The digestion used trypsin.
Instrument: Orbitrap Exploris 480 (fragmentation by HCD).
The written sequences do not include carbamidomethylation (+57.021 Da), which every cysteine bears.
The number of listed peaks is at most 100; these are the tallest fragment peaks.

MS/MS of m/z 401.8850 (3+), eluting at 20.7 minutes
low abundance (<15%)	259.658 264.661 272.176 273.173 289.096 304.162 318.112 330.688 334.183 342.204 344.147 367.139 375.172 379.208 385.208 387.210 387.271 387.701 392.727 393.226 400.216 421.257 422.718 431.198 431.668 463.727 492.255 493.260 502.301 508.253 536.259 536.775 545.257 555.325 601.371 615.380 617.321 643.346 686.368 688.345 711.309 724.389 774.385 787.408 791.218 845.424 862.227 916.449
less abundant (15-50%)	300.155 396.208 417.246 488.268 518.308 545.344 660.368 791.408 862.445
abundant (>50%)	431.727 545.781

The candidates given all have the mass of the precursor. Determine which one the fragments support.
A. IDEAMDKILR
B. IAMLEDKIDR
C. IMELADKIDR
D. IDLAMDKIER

Candidate D. b and y ions with a match: 3 for A, 1 for B, 1 for C and 14 for D.

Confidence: confident, 99%
Peak labels: {"304.162": "y2", "417.246": "y3", "545.344": "y4", "273.173": "y4²⁺", "660.368": "y5", "330.688": "y5²⁺", "791.408": "y6", "396.208": "y6²⁺", "862.445": "y7", "431.727": "y7²⁺", "488.268": "y8²⁺", "545.781": "y9²⁺", "342.204": "b3", "787.408": "b7", "400.216": "y3-NH3", "264.661": "y4-NH3²⁺", "643.346": "y5-NH3", "774.385": "y6-NH3", "845.424": "y7-NH3", "422.718": "y7-H2O²⁺", "536.775": "y9-H2O²⁺", "300.155": "int DLA", "318.112": "int AMD", "375.172": "int MDK", "431.198": "int DLAM"}